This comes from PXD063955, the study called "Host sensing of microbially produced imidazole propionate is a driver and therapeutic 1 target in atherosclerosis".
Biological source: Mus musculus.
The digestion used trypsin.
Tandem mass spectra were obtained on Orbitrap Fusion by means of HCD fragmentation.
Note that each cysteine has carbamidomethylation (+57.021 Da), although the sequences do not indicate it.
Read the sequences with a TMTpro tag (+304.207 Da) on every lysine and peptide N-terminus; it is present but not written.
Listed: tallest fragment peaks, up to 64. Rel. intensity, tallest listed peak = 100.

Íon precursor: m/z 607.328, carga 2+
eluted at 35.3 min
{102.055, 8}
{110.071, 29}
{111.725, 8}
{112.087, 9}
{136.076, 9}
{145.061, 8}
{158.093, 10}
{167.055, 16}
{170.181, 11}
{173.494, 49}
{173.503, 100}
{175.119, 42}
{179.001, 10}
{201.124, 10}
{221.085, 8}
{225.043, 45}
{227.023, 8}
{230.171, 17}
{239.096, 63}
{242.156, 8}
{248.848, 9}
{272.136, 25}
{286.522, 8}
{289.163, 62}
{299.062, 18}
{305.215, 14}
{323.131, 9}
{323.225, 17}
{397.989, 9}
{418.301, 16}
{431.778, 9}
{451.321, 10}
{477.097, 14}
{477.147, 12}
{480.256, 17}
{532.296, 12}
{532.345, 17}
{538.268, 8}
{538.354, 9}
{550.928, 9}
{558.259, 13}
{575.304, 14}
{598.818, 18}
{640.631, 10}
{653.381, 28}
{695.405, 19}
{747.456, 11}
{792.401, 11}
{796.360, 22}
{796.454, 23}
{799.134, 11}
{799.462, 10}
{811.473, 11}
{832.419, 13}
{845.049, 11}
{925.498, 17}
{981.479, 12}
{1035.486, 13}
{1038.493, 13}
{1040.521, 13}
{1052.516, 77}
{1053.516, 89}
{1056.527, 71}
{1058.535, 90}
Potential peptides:
1. INYTENR - near certain
Modified residues: only the fixed ones; Molecular formula: C46[13C]7H85N13[15N]2O17; Share of listed intensity explained: 22%; Residues the ladder does not order: none
Identified fragments: imm(E) 102.055 | imm(R-NH3) 112.087 | imm(Y) 136.076 | y1-NH3+ 158.093 | y1+ 175.119 | y2-NH3+ 272.136 | y2+ 289.163 | cleaved tag 305.215 | b1+ 418.301 | b2+ 532.345 | precursor-NH3++ 598.818 | b3+ 695.405 | y6+ 796.360 | b4+ 796.454 | b5+ 925.498